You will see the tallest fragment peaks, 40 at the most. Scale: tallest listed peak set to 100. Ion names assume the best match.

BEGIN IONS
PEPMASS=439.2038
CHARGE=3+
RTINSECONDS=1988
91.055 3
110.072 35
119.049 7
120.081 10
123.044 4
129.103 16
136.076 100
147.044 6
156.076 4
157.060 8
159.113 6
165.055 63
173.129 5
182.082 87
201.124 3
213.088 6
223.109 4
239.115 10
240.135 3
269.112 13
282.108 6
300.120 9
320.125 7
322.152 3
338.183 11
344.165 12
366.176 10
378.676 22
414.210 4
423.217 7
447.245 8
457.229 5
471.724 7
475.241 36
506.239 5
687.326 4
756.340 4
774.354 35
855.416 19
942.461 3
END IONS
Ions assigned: [(182.082, "y1 +Y"), (269.112, "y2 +S"), (239.115, "b2 +HT"), (338.183, "b3 +V"), (475.241, "b4 +H"), (687.326, "b6 +PD"), (344.165, "b6^2"), (774.354, "b7 +S"), (457.229, "b4-H2O"), (756.340, "b7-H2O"), (378.676, "b7-H2O^2"), (855.416, "b8-H2O"), (471.724, "b9-H2O^2"), (447.245, "a4"), (173.129, "TV-CO internal"), (201.124, "TV internal"), (213.088, "PD internal"), (282.108, "PDS-H2O internal"), (300.120, "PDS internal"), (110.072, "Imm-H"), (136.076, "Imm-Y")]
Best hit: HTVHPDSVSSSY
Posterior probability: 99%
PTMs: none
Monoisotopic mass: 1314.5840 Da
Mass error: +4.2 ppm
Intensity explained: 72%
Bonds covered: 7 of 11
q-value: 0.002
Neutral mass: 1314.590 Da
Order taken from the database: H1-T2, P5-D6, V8-S10

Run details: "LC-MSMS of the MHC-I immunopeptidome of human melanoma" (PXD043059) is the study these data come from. Source organism: Homo sapiens. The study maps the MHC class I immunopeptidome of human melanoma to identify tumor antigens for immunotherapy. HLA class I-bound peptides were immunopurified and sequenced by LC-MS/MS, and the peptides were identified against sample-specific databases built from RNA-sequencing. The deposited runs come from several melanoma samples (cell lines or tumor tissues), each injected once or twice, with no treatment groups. Measurement was carried out with no protease digestion. Instrument: orbitrap.